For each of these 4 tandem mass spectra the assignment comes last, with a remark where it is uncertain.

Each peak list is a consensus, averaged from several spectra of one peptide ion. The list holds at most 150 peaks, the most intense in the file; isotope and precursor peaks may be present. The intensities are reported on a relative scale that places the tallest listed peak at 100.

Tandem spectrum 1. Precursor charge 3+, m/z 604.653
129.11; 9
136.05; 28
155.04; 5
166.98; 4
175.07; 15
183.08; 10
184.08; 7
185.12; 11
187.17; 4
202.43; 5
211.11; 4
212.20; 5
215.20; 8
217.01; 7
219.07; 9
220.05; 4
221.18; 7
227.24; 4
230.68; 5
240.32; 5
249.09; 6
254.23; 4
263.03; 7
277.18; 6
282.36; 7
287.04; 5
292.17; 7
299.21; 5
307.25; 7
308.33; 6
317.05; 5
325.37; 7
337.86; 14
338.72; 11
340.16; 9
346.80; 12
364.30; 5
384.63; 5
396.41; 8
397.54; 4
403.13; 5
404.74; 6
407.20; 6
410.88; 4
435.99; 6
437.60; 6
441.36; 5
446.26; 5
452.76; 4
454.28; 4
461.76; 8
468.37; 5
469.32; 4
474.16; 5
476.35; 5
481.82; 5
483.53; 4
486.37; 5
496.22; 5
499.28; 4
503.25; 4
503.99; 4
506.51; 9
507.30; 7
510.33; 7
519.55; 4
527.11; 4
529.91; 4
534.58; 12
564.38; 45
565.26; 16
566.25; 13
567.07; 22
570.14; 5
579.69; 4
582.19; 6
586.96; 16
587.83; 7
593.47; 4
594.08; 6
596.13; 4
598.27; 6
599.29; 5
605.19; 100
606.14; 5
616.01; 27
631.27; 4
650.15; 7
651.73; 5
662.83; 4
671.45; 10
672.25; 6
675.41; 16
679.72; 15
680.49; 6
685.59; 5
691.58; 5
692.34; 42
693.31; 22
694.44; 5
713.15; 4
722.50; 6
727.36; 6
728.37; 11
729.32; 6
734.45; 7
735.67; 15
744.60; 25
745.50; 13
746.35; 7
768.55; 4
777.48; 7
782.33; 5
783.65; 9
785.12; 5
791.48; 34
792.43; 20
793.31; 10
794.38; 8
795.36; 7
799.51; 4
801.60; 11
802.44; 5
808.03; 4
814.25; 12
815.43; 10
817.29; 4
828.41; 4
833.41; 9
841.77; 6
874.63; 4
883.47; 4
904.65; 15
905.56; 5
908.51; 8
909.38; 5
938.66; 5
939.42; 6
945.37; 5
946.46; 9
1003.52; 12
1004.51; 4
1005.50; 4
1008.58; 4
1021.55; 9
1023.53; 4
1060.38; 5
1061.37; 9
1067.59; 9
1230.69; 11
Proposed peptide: NPLEQYYLVQGGFKR
Match confidence: very strong, 99%
PTMs: none | Order taken from the database: G11-K14
Annotated peaks: 136.05 [imm Y], 175.07 [y1], 212.20 [b2], 325.37 [b3], 396.41 [y7(2+)], 452.76 [y8(2+)], 454.28 [b4], 534.58 [y9(2+) or y13(3+)], 564.38 [y5], 565.26 [y5 isotope], 567.07 [y14(3+)], 582.19 [b5], 616.01 [y10(2+)], 679.72 [y11(2+)], 692.34 [y6], 693.31 [y6 isotope], 744.60 [y12(2+)], 791.48 [y7], 792.43 [y7 isotope], 904.65 [y8], 905.56 [y8 isotope], 908.51 [b7], 909.38 [b7 isotope], 1021.55 [b8], 1067.59 [y9], 1230.69 [y10]

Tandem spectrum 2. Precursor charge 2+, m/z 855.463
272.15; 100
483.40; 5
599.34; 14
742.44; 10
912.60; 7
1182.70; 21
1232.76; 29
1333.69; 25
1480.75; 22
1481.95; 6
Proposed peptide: LATELALQGAAGNIDPR
Match confidence: strong, 90%
PTMs: none | Order taken from the database: L1-L5, L7-A10, A11-D15, P16-R17
Annotated peaks: 272.15 [y2], 483.40 [y4-NH3], 599.34 [b6], 742.44 [y7], 1182.70 [y12]

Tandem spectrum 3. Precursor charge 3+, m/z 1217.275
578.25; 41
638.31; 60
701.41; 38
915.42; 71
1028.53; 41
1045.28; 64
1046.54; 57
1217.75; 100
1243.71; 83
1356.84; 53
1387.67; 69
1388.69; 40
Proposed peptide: Q(pyro)QPGHEGVTQQTLTLTFNSSGVLTNIDNKPALSGN
Match confidence: weak, 60%
Annotated peaks: 915.42 [y9], 1028.53 [y10], 1045.28 [b10], 1243.71 [y12], 1356.84 [y13], 1387.67 [b13], 1388.69 [b13 isotope]

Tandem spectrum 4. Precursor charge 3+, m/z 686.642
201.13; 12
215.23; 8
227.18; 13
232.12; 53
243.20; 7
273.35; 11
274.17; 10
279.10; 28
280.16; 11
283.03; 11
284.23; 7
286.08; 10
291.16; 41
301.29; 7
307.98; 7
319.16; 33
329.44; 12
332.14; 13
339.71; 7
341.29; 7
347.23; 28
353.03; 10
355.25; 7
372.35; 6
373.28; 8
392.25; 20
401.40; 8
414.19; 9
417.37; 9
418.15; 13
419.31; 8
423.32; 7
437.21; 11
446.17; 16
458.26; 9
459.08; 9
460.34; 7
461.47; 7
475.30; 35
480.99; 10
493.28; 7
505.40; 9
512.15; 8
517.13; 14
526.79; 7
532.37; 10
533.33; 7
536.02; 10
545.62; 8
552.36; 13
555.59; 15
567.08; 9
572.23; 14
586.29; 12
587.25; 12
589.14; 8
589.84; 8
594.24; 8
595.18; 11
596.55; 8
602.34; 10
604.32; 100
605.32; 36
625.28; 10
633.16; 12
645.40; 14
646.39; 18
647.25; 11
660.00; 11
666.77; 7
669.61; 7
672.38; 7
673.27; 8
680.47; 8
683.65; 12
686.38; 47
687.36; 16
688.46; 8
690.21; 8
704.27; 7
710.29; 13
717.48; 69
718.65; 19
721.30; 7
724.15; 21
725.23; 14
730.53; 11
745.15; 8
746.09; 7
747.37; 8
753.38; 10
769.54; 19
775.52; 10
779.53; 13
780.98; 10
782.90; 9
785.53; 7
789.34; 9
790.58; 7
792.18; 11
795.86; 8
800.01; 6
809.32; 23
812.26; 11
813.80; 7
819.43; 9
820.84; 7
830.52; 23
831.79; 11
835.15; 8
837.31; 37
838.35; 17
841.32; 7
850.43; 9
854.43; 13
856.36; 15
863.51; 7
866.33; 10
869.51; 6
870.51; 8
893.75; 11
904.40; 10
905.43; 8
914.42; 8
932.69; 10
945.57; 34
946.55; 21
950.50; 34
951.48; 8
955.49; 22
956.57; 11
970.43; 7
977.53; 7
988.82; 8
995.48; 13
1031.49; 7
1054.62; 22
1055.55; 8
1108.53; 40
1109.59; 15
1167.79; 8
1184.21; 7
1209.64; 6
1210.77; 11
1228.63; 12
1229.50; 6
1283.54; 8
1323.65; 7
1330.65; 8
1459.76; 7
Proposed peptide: C(cam)FEDN(deam)GLLYDLLEQN(deam)GR
Match confidence: very strong, 99%
PTMs: carbamidomethylation on C1, deamidation on N5 and deamidation on N15 | Order taken from the database: C1-E3, N5-G6, G16-R17
Annotated peaks: 215.23 [y2-NH3], 232.12 [y2], 347.23 [y3], 437.21 [b3], 458.26 [y4-NH3], 475.30 [y4], 552.36 [b4], 586.29 [y5-H2O], 604.32 [y5], 605.32 [y5 isotope], 717.48 [y6], 718.65 [y6 isotope], 724.15 [b6], 819.43 [b7-H2O], 830.52 [y7], 837.31 [b7], 838.35 [b7 isotope], 856.36 [b14(2+)], 945.57 [y8], 946.55 [y8 isotope], 950.50 [b8], 951.48 [b8 isotope], 1108.53 [y9], 1109.59 [y9 isotope], 1228.63 [b10], 1229.50 [b10 isotope], 1323.65 [b11-H2O]

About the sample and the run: The sample derives from Escherichia coli. Fragmentation: HCD. Fragment m/z values are accurate only to about 0.5.